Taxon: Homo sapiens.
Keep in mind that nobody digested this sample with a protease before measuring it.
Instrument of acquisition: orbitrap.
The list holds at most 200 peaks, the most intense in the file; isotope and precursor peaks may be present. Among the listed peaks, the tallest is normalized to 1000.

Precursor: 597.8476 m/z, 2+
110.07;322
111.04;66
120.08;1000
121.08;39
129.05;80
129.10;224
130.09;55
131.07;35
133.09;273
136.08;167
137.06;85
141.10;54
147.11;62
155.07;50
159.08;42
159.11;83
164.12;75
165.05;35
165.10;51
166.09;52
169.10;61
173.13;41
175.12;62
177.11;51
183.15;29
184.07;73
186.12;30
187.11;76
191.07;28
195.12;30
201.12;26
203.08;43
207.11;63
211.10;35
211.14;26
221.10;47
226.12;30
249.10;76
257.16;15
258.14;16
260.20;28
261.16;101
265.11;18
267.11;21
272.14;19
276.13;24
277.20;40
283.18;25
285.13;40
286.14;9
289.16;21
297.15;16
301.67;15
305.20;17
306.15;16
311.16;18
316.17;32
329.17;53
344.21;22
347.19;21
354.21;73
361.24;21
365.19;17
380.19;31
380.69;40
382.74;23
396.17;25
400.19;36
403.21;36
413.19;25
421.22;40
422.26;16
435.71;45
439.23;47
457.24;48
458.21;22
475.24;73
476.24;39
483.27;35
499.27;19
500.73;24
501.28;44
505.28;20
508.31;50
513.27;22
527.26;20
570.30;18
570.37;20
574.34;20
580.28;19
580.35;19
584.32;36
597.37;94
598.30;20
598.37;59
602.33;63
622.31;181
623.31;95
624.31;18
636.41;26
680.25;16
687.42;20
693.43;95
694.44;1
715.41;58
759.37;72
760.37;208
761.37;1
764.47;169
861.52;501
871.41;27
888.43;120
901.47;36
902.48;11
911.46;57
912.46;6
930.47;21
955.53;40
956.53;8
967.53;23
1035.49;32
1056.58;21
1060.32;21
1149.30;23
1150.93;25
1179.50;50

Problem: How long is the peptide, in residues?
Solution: Peptide length = 11 residues.

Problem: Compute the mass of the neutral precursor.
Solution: Take the m/z, subtract 1.00728, multiply what remains by 2, and you get 1193.681 Da.

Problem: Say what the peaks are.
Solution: y1 +K at 147.11 | y2 +I at 260.20 | y3 +T at 361.24 | y4 +F at 508.31 | y5 +K at 636.41 | y6 +G at 693.43 | y7 +A at 764.47 | y7(2+) at 382.74 | y8 +P at 861.52 | b2 +VS at 187.11 | y1-H2O at 129.10 | y1-NH3 at 130.09 | y8-H2O(2+) at 422.26 | b2-H2O at 169.10 | b3-H2O at 316.17 | a2 at 159.11 | PAG internal at 226.12 | AGK internal at 257.16 | PAGK internal at 354.21 | PAGKF internal at 501.28 | PAGKFT internal at 602.33 | F immonium at 120.08 | F immonium+i at 121.08 | y6+i at 694.44

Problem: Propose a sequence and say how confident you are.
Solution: VSFPAGKFTIK, firm
Likely interfering peptide: SAFQHFWNR/2 at m/z 596.79, with b2 at 159.08 | y1 at 175.12 | y2 at 289.16 | b3 at 306.15 | y3 at 475.24 | y4 at 622.31 | y5 at 759.37